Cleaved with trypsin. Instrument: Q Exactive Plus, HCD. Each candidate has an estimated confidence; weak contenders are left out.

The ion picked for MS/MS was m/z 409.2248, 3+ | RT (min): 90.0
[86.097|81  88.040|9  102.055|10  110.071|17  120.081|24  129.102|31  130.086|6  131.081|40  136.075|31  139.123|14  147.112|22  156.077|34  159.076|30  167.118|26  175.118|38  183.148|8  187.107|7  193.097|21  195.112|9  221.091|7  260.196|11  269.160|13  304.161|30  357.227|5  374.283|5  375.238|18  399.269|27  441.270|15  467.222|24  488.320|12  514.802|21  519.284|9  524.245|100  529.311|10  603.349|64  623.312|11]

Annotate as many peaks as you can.
175.12	y1 +R
304.16	y2 +E
467.22	y3 +Y
524.25	y4 +G
623.31	y5 +V
375.24	b3 +KFV
488.32	b4 +I
603.35	b5 +D
357.23	b3-H2O
193.10	int. GY-CO
221.09	int. GY
86.10	L/I immonium
88.04	D immonium
102.06	E immonium
120.08	F immonium
136.08	Y immonium

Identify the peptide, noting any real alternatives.
1) KFVIDVGYER, probability 99%